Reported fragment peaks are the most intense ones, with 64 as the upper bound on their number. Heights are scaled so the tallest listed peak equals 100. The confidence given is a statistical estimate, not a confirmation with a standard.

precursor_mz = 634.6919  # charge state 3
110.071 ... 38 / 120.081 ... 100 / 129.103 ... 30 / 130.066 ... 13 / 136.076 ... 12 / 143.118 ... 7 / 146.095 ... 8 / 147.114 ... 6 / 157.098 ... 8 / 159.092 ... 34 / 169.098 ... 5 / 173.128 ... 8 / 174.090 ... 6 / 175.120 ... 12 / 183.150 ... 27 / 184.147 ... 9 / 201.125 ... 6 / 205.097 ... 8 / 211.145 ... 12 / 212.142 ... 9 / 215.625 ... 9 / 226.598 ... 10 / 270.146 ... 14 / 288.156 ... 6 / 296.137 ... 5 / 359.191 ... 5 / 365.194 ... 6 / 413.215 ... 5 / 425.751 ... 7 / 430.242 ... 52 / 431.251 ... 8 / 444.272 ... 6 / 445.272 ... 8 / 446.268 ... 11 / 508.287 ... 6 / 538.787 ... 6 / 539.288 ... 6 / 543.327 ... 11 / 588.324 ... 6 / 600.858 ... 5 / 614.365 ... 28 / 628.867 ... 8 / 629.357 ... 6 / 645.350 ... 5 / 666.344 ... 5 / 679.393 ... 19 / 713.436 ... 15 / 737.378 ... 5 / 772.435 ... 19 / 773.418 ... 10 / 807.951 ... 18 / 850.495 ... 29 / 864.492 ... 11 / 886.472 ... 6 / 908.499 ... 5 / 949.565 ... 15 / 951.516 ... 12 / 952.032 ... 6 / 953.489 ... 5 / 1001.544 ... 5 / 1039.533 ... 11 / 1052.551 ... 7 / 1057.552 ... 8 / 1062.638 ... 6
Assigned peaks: 110.071 = immonium H, 159.092 = immonium W, 169.098 = internal PA, 173.128 = internal SL-CO, 175.120 = y1, 183.150 = internal IP-CO, 201.125 = internal SL, 211.145 = internal IP, 215.625 = y4^2, 270.146 = b3-H2O, 288.156 = b3, 296.137 = internal TGH, 359.191 = b4, 413.215 = y4-NH3, 425.751 = y8^2, 430.242 = y4, 543.327 = y5, 614.365 = y6, 628.867 = y12^2, 679.393 = y13^2, 713.436 = y7, 772.435 = y14^2, 807.951 = y15^2, 850.495 = y8, 864.492 = y16^2, 949.565 = y9, 953.489 = b9, 1052.551 = b10, 1062.638 = y10
Shortlist: {"SSLAWTGHLVHVAIPASR": 0.99}
PTMs: none | Theoretical neutral mass: 1901.0272 Da | Mass error: +14.0 ppm | Neutral mass: 1901.054 Da

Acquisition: Organism of origin: Arabidopsis thaliana. Sample conditions: strain: Col-0; genotype: wild type; treatment: 15N metabolic labelling. The proteins were cleaved with trypsin. Instrument = Orbitrap Exploris 240; fragmentation = HCD.